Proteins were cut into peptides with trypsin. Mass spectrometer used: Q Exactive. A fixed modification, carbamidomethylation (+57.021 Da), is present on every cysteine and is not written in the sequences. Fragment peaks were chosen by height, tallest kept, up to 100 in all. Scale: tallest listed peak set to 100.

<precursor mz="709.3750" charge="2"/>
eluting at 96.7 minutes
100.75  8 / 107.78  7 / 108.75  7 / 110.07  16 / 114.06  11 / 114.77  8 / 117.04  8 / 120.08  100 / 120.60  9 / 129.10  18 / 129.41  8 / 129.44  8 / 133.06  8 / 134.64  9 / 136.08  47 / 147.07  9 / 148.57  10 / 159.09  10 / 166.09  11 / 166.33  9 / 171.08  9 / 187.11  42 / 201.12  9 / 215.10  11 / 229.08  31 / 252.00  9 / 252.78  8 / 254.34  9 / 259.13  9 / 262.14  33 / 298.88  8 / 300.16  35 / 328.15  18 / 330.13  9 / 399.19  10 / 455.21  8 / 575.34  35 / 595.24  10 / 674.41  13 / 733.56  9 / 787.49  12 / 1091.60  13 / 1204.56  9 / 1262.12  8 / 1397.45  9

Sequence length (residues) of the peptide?
13 residues in total.

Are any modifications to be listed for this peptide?
Yes: acetylation on the N-terminus.

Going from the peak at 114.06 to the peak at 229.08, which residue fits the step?
The separation is 115.02, consistent with aspartate (D) at residue mass 115.03.

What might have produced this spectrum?
1) (ac)-ADVDTSIVSLIDK [very high]

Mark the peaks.
114.06 b1 | 129.10 y1-H2O | 229.08 b2 | 262.14 y2 | 300.16 a3 | 328.15 b3 | 330.13 int(DVD) | 575.34 y5 | 674.41 y6 | 787.49 y7

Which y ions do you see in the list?
y2, y5, y6 and y7.

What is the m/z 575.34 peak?
The peak at m/z 575.34 belongs to y5, i.e. the last 5 residues (SLIDK), charge 1+.

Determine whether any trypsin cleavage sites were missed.
None were missed.